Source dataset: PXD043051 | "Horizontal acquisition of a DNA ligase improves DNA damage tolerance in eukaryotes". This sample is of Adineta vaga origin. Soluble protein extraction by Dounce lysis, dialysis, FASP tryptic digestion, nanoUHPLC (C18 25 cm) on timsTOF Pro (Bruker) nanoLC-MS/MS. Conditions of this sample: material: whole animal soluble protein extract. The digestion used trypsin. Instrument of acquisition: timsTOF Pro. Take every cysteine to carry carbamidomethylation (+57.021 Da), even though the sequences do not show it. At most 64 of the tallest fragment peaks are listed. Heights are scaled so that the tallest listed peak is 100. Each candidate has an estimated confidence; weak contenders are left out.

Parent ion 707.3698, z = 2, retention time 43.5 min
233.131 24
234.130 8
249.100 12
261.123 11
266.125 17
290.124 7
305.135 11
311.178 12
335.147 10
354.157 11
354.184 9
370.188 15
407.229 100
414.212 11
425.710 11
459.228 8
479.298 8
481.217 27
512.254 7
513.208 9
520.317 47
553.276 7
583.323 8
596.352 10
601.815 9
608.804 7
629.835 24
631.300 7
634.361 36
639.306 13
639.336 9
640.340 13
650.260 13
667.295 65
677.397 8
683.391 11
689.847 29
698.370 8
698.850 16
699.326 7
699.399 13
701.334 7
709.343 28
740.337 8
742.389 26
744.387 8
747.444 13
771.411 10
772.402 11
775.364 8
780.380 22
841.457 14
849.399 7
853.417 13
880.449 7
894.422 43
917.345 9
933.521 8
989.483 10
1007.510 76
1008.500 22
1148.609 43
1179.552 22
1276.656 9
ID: HQSQWINLPYK
Certainty: 0.99
Next best: n/a
PTMs: none
Error: +3.5 ppm
Explained intensity: 55%
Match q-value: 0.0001
Residues whose order the peaks leave open: H1-Q2, S3-Q4, P9-K11
Annotation: 407.229: y3; 520.317: y4; 634.361: y5; 747.444: y6; 933.521: y7; 1148.609: y9; 266.125: b2; 481.217: b4; 667.295: b5; 780.380: b6; 894.422: b7; 1007.510: b8; 629.835: y10-18^2+; 249.100: b2-17; 335.147: b3-18; 698.370: parent-18^2+; 698.850: parent-17^2+; 233.131: internal PY-28; 261.123: internal PY; 414.212: internal WIN